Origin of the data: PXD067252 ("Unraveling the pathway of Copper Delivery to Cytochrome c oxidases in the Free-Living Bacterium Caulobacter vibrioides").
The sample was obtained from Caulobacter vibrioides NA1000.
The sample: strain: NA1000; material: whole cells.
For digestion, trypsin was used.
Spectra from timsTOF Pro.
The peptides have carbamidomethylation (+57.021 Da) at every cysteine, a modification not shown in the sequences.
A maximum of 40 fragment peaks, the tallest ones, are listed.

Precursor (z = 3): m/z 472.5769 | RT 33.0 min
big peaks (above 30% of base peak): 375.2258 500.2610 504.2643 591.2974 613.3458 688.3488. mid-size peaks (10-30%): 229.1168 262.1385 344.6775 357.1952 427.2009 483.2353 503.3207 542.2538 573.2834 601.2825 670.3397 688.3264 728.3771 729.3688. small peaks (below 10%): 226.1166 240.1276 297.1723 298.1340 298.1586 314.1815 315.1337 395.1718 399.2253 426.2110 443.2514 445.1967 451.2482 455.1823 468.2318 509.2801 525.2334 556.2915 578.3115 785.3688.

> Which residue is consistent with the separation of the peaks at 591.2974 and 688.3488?
Spacing 97.0514 -> proline (P), residue mass 97.0528.

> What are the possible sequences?
KQWGLDPSELDK (very strong)

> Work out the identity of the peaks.
262.1385 [y2 +DK], 375.2258 [y3 +L], 504.2643 [y4 +E], 591.2974 [y5 +S], 688.3488 [y6 +P], 344.6775 [y6 2+], 500.2610 [b4], 613.3458 [b5 +L], 728.3771 [b6 +D], 573.2834 [y5-H2O], 670.3397 [y6-H2O], 785.3688 [y7-H2O], 426.2110 [b3-NH3], 483.2353 [b4-NH3], 229.1168 [int. LD]